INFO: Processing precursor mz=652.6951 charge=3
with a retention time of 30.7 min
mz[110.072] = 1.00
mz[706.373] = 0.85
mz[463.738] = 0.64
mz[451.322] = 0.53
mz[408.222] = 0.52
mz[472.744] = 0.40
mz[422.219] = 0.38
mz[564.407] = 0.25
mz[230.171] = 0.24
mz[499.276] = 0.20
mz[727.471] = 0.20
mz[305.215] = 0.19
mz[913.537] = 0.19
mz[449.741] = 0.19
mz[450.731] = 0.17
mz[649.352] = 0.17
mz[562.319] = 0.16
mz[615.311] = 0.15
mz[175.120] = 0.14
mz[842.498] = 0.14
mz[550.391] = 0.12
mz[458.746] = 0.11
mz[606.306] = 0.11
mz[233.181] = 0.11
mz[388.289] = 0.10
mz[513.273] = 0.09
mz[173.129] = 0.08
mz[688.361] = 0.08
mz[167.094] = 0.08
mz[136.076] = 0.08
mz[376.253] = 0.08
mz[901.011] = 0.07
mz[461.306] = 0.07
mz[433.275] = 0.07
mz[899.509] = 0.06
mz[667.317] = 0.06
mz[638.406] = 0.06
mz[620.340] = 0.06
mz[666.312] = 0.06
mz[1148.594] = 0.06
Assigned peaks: 110.072 (immonium H); 136.076 (immonium Y); 305.215 (whole tag); 376.253 (b1); 422.219 (b6²⁺); 433.275 (b2); 451.322 (y1); 463.738 (b7-H2O²⁺); 472.744 (b7²⁺); 513.273 (b8-H2O²⁺); 562.319 (b3); 564.407 (y2); 606.306 (b10-H2O²⁺); 615.311 (b10²⁺); 649.352 (b4); 688.361 (b5-H2O); 706.373 (b5); 727.471 (y3); 842.498 (y4); 913.537 (y5)
Leading candidate: (tmtpro)-AGESGHTVADYLK(tmtpro)
Assignment confidence: 99%
Could also be: -
Error: +1.3 ppm
Share of listed intensity explained: 69%
Bond coverage: 12 of 12
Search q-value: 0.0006
From protein: Dual specificity tyrosine-phosphorylation-regulated kinase 1A (Dyrk1a, Q61214)
Protein positions: 439-451
Taxon: Mus musculus
Neutral mass: 1955.063 Da

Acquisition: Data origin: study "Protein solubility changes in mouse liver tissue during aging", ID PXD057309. The sample originates from Mus musculus. Experimental condition: run type: fraction series; material: liver; fraction: 40. Protein cleavage by trypsin. Instrument: Orbitrap Exploris 480, HCD.